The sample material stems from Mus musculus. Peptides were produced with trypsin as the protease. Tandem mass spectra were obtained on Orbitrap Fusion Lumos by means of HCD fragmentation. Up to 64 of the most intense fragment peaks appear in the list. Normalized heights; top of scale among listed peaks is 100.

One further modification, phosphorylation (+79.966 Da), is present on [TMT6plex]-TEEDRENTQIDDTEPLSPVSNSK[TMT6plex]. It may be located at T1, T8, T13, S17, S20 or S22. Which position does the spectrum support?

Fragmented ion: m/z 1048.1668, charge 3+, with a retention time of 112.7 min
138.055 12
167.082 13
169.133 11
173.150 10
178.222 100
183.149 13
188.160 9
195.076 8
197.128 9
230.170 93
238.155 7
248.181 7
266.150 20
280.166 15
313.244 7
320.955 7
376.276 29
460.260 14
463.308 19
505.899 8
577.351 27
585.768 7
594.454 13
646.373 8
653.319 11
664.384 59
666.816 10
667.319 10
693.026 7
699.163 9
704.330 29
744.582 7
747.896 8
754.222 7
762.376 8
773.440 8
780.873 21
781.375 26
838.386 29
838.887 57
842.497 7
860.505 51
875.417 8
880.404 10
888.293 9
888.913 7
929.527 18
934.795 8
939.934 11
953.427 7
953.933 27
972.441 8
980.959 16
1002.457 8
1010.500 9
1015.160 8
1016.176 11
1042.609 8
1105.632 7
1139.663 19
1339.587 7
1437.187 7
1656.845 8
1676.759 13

The peptide is [TMT6plex]-TEEDRENTQIDDTEPLS[Phospho]PVSNSK[TMT6plex], with the modification on S17. Judged by y4 at 664.384 and y6 at 860.505, the fit is to S17 and not to S20. The assignment to S17 agrees with b13²⁺ at 888.913 and b14²⁺ at 953.427, while the assignment to T13 does not. Putting the modification on S17 matches y3 at 577.351, y4 at 664.384 and y6 at 860.505; putting it on S22 does not.

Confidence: 0.99
Marked peaks: 230.170 (whole tag), 376.276 (y1), 460.260 (b2), 463.308 (y2), 577.351 (y3), 646.373 (y4-H2O), 664.384 (y4), 666.816 (b9²⁺), 667.319 (b9²⁺ M+1), 704.330 (b4), 780.873 (b11²⁺), 781.375 (b11²⁺ M+1), 838.386 (b12²⁺), 838.887 (b12²⁺ M+1), 842.497 (y6-H2O), 860.505 (y6), 880.404 (b13-NH3²⁺), 888.913 (b13²⁺), 929.527 (y7-H3PO4), 953.427 (b14²⁺), 972.441 (b6-NH3), 1042.609 (y8-H3PO4), 1139.663 (y9-H3PO4)